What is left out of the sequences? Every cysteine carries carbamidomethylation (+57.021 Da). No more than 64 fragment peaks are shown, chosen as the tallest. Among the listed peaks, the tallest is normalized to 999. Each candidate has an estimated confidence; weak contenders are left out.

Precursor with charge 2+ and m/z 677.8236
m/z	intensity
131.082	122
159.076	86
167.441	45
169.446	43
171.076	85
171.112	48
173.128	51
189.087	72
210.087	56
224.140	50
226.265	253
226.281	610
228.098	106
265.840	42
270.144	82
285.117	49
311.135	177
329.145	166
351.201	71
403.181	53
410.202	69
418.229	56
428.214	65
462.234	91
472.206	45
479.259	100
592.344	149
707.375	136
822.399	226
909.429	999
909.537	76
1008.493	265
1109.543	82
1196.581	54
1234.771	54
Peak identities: {"351.201": "y3", "479.259": "y4", "592.344": "y5", "707.375": "y6", "822.399": "y7", "909.429": "y8", "1008.493": "y9", "1109.543": "y10", "1196.581": "y11", "159.076": "b2", "462.234": "y4-NH3", "228.098": "b3-H2O", "329.145": "b4-H2O", "428.214": "b5-H2O", "131.082": "a2", "171.076": "internal ST-H2O", "189.087": "internal ST", "403.181": "internal TVSN[Deamidated]", "472.206": "internal N[Deamidated]DIQ"}
Interpretation: ASSTVSN[Deamidated]DIQGFK (confidence 90%)
Modified residues: deamidation on N7; Chemical formula: C57H91N15O23; Monoisotopic mass: 1353.6412 Da; Precursor mass error: -6.3 ppm; Matched intensity: 63%; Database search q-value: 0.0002; Source protein: Ribosomal protein S1 homologue (S1, Q70DX8); Residues: 297-309; Taxon: Chlamydomonas reinhardtii; Precursor neutral mass: 1353.633 Da; Stretches of unproven order: A1-S2, G11-K13

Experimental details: Species in the dataset: Synechocystis sp. PCC 6803 and Chlamydomonas reinhardtii. Experimental condition: extract: co-immunoprecipitation eluate, in-gel trypsin digest. Digestion was done with trypsin. Method used for fragmentation: HCD.